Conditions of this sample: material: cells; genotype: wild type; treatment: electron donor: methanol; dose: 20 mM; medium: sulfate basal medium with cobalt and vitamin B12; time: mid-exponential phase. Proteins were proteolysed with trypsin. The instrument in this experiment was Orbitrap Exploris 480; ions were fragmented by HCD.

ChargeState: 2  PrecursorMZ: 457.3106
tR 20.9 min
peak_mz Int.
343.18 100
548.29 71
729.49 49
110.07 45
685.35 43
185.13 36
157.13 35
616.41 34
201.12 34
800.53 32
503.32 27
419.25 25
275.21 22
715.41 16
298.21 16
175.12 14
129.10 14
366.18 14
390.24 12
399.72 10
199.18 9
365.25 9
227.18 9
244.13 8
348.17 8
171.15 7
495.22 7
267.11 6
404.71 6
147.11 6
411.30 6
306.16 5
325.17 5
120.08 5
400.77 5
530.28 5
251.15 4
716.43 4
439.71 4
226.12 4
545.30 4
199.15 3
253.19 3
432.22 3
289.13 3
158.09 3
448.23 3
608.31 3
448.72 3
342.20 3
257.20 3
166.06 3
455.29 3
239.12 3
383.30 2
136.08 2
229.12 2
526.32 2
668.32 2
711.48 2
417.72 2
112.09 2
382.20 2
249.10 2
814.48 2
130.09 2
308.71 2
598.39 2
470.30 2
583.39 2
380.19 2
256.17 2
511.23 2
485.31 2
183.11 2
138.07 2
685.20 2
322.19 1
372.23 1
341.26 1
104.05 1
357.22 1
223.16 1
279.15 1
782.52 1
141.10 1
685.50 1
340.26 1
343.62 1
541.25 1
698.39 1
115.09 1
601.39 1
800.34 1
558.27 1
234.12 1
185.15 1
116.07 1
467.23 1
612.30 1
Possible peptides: {"LALLIDKK": "99%"}
PTMs: none
Molecular formula: C43H80N10O11
Matched intensity: 37%
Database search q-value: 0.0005
From protein: Histidine--tRNA ligase (hisS, A0A4P6HG61)
Protein positions: 311-318
Observed mass: 912.607 Da
Fragment assignments:
| m/z | ion |
|---|---|
| 729.49 | y6 |
| 185.13 | b2 |
| 157.13 | a2 |
| 616.41 | y5 |
| 800.53 | y7 |
| 503.32 | y4 |
| 275.21 | y2 |
| 298.21 | b3 |
| 129.10 | y1-H2O |
| 390.24 | y3 |
| 365.25 | y6^2+ |
| 147.11 | y1 |
| 411.30 | b4 |
| 400.77 | y7^2+ |
| 342.20 | int(LID) |
| 257.20 | y2-H2O |
| 455.29 | int(LLID) |
| 383.30 | a4 |
| 711.48 | y6-H2O |
| 130.09 | y1-NH3 |
| 308.71 | y5^2+ |
| 598.39 | y5-H2O |
| 470.30 | int(LIDK) |
| 485.31 | y4-H2O |
| 372.23 | y3-H2O |
| 357.22 | int(IDK) |
| 782.52 | y7-H2O |
| 340.26 | int(LLI) |
Another precursor seems to contribute: DLHELMR, 2+, precursor 457.24. Ions: y1 175.12, b2 229.12, y2 306.16, b3 366.18, y3 419.25, b4 495.22, y4 548.29, b5 608.31, y5 685.35